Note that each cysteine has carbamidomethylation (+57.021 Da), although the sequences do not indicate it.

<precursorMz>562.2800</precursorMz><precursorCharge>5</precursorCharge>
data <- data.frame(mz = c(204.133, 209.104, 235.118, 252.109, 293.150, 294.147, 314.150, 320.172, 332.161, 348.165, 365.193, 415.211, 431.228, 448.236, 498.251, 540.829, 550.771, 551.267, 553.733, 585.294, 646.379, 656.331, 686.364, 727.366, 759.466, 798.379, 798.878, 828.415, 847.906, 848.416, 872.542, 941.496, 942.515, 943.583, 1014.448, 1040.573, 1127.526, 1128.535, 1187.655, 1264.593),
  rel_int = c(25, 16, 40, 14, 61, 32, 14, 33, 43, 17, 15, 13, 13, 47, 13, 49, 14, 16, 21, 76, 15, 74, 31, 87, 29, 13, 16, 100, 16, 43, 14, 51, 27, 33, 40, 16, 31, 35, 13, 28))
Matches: {"GNPGSHFCGGTLIHPSFVLTAAHCLR at M+1": 0.90}
Modifications: only the fixed ones; Formula: C123H188N38O34S2; Calculated monoisotopic mass: 2805.3592 Da; Share of listed intensity explained: 53%; Bond coverage: 9 of 25; From protein: Myeloblastin (PRTN3, P24158); Protein's organism: Homo sapiens; Precursor neutral mass: 2806.364 Da (M+1 peak)
Fragment matches:
m/z 448.24: y3
m/z 585.29: y4
m/z 293.15: y4++
m/z 656.33: y5
m/z 727.37: y6
m/z 828.42: y7
m/z 941.50: y8
m/z 1040.57: y9
m/z 1187.66: y10
m/z 686.36: y12++
m/z 209.10: AH internal
m/z 235.12: HP internal
m/z 314.15: PSF-H2O internal
m/z 332.16: PSF internal
m/z 431.23: PSFV internal

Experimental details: This sample is of Homo sapiens origin. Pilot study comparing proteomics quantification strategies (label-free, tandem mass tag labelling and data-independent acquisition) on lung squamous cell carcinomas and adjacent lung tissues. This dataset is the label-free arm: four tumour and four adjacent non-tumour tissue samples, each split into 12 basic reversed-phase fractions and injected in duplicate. Conditions of this sample: material: lung tissue; clinical group: lung squamous cell carcinoma tumor; method: label-free LC-MS/MS, Q Exactive, basic reversed-phase fractionation; fraction: bRPLC fraction 11. Protease: trypsin. Fragmentation was done with HCD.